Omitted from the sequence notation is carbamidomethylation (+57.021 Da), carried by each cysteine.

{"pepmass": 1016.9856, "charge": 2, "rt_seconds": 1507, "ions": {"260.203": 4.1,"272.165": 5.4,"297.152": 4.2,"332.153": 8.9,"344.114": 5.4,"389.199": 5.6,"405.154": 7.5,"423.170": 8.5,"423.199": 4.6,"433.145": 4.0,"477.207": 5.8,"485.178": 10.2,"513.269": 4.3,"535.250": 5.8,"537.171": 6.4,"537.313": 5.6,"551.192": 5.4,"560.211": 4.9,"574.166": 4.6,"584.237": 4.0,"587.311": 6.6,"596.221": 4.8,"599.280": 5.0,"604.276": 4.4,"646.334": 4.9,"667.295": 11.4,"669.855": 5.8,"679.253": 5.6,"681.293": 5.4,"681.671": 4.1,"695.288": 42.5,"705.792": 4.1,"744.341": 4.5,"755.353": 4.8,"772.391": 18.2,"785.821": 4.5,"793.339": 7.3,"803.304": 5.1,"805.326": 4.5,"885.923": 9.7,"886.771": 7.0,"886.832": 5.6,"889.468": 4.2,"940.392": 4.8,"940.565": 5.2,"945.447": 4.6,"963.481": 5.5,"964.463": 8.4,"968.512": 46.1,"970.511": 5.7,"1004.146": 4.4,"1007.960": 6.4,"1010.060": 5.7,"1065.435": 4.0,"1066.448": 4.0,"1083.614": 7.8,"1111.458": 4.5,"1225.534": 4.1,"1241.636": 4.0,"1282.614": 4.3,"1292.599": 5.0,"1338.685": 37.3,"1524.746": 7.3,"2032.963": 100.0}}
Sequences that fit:
1. VYCSGQPCLPVGQSDIPR - 0.90
Formula: C86H137N25O28S2 | Intensity explained: 52% | Bond coverage: 7 of 17 | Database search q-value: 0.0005
Matched peaks: 405.154 [b3-18], 423.170 [b3], 587.311 [y5], 669.855 [y12^2], 695.288 [b6], 772.391 [y7], 885.923 [y16^2], 968.512 [y9], 1007.960 [p-18^2], 1065.435 [b9], 1241.636 [y11], 1338.685 [y12], 2032.963 [p]

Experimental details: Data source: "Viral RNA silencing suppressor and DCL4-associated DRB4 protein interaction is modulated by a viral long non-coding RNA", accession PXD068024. organism=Nicotiana benthamiana. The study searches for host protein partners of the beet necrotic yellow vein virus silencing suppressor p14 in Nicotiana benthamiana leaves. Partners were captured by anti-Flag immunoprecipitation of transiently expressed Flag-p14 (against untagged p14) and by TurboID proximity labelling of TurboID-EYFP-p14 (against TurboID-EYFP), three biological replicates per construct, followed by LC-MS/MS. Sample conditions: material: leaf; treatment: TurboID-EYFP-p14 (bait); extract: streptavidin enrichment of biotinylated proteins; dose: 200 µM biotin; time: 40 h post-infiltration plus 6 h biotin; method: timsTOF Pro 2, DDA. Peptides were generated by digestion with trypsin.